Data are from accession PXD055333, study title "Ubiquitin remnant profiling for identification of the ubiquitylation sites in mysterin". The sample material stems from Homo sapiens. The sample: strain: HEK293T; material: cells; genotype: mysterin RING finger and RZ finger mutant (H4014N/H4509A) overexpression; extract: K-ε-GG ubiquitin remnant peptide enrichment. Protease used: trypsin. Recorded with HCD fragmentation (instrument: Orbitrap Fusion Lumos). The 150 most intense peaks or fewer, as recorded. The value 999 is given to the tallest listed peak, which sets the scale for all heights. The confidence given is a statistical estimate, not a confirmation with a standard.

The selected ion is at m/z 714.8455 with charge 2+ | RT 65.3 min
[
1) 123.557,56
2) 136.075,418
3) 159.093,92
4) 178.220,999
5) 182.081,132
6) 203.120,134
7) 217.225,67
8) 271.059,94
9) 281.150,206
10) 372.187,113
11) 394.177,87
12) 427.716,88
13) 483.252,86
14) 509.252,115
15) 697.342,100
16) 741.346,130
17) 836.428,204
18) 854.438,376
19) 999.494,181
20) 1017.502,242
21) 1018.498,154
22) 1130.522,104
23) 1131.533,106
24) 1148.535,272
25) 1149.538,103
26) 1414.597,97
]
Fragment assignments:
y1	182.081
y2	281.150
b2	372.187
b6	741.346
b7	854.438
b7++	427.716
b8	1017.502
b8++	509.252
b9	1148.535
y3-H2O	394.177
b7-H2O	836.428
b8-H2O	999.494
b9-H2O	1130.522
b9-NH3	1131.533
internal PSQGI	483.252
Imm-Y	136.075
b8 13C	1018.498
b9 13C	1149.538
Rank 1: EK(gg)PSQGIYMVY
P(correct): 0.99
Other contenders: nothing close
Modifications: a diglycine remnant of ubiquitin on K2
Calculated mass: 1427.6755 Da
Mass error: +0.7 ppm
Share of listed intensity explained: 66%
Bond coverage: 6 of 10
From protein: PHD finger protein 6 (PHF6, Q8IWS0)
Precursor neutral mass: 1427.676 Da
Termini: one end was not made by the enzyme